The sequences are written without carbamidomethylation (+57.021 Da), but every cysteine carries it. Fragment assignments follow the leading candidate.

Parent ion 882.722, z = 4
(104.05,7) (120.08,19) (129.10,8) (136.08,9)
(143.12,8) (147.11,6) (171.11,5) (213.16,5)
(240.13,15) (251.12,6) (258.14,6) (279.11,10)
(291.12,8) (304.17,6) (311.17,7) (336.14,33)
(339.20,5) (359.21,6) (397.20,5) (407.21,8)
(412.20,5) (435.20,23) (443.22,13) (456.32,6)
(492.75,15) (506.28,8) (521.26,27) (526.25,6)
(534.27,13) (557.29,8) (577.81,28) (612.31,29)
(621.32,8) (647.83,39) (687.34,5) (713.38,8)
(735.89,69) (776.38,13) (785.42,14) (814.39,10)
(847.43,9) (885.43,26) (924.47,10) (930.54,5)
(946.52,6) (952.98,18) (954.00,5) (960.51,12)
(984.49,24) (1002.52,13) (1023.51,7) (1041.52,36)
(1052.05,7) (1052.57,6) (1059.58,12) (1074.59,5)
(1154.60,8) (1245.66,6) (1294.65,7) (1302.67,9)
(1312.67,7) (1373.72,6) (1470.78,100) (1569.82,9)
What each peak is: y1 = 147.11, y3 = 397.20, y4 = 526.25, y6 = 776.38, y7 = 847.43, y8 = 960.51, y9 = 1059.58, y10 = 1245.66, y11 = 1302.67, y12 = 1373.72, y13 = 1470.78, y13^2 = 735.89, y14 = 1569.82, y14^2 = 785.42, y16^2 = 924.47, y17^2 = 952.98, y18^2 = 1002.52, y19^2 = 1052.05, b6 = 557.29, b8 = 814.39, b9 = 885.43, b10 = 984.49, b11 = 1041.52, b12 = 1154.60, b14 = 1312.67, y1-18 = 129.10, y5-18 = 621.32, y5-18^2 = 311.17, b11-18 = 1023.51, b14-18 = 1294.65, a2 = 171.11, int IV = 213.16, int SAV-18 = 240.13, int FM-28 = 251.12, int SAV = 258.14, int FM = 279.11, int VGF = 304.17, int GFM = 336.14, int VGFM = 435.20, Imm-M = 104.05, Imm-F = 120.08, Imm-Y = 136.08
Putative peptide: TPTSAVEQAVGISAIVVGFMVPAGWVLAHLESYK (0.95)
Protein's organism: Mus musculus
Residues whose order the peaks leave open: T1-V6, E7-Q8, S13-A14, F19-M20, H29-L30, S32-Y33

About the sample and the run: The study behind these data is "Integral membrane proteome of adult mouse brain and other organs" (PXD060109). Sample from Mus musculus. Sample details: genotype: wild type; material: heart; extract: integral membrane fraction (carbonate-extracted); time: adult. The enzyme used for digestion was trypsin.